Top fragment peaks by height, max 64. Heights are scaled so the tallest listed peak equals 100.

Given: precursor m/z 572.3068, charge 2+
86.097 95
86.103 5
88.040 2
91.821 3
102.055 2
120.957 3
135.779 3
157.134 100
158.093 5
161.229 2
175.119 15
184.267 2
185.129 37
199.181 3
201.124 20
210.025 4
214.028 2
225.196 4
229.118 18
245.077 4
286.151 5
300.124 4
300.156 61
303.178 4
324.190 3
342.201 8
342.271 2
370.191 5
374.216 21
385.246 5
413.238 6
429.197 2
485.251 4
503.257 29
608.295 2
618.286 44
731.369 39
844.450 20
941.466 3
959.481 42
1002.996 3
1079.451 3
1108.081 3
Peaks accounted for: [(175.119, "y1"), (303.178, "y3"), (374.216, "y4"), (503.257, "y5"), (618.286, "y6"), (731.369, "y7"), (844.450, "y8"), (959.481, "y9"), (185.129, "b2"), (300.156, "b3"), (413.238, "b4"), (158.093, "y1-NH3"), (286.151, "y3-NH3"), (485.251, "y5-H2O"), (941.466, "y9-H2O"), (157.134, "a2"), (385.246, "a4"), (201.124, "internal-ID-CO"), (229.118, "internal-ID"), (245.077, "internal-DE"), (342.201, "internal-IDL"), (429.197, "internal-IDEA"), (86.097, "Imm-L/I"), (88.040, "Imm-D"), (102.055, "Imm-E")]
Best match: AIDLIDEAGAR
Conf.: 99%
Modifications: none
Mass error: +5.2 ppm
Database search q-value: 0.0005
Observed mass: 1142.599 Da
Stretches of unproven order: A1-I2, G9-A10

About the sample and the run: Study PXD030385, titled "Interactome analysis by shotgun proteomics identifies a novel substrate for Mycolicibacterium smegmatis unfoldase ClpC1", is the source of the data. The sample material stems from Mycolicibacterium smegmatis MC2 155. Peptides were generated by digestion with trypsin. Mass spectrometer: Q Exactive.